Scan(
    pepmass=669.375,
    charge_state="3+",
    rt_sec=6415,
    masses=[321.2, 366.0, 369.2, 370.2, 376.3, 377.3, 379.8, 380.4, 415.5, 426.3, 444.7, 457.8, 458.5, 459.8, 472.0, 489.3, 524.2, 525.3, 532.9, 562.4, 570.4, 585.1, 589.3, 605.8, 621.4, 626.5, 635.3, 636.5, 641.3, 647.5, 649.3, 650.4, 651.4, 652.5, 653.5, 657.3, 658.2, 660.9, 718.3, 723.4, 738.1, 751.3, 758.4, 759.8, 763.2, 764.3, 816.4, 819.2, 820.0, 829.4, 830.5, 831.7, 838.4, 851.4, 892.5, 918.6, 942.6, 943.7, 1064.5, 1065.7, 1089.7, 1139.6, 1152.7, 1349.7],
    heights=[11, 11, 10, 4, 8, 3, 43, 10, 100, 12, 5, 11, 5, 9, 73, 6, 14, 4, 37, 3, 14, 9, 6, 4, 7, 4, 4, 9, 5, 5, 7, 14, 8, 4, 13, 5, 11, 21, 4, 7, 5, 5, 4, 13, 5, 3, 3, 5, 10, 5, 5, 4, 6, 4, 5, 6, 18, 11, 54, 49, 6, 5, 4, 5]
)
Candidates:
* [TMT6plex]-FFPHALPETSPALPPR (confidence 99%)
Calculated monoisotopic mass: 2005.0988 Da
Species: Paratrimastix pyriformis
Stretches of unproven order: F1-F2, P7-E8, P11-L13, P14-R16
Explained peaks:
m/z 369.2: y3
m/z 650.4: y6
m/z 838.4: y8
m/z 1064.5: y10
m/z 532.9: y10++
m/z 589.3: y11++
m/z 524.2: b2
m/z 621.4: b3
m/z 758.4: b4
m/z 379.8: b4++
m/z 829.4: b5
m/z 415.5: b5++
m/z 942.6: b6
m/z 472.0: b6++
m/z 585.1: b8++
m/z 635.3: b9++
m/z 718.3: b11-H2O++
m/z 525.3: b2 13C
m/z 651.4: y6 13C
m/z 943.7: b6 13C

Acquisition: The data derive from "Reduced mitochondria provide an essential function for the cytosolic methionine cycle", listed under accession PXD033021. The sample was taken from Paratrimastix pyriformis. Sample conditions: material: cells; tmt channels: differential centrifugation subcellular fractions (LOPIT). Proteolytic enzyme: trypsin. Measured on Orbitrap Fusion (CID). Fragment m/z values are accurate only to about 0.5.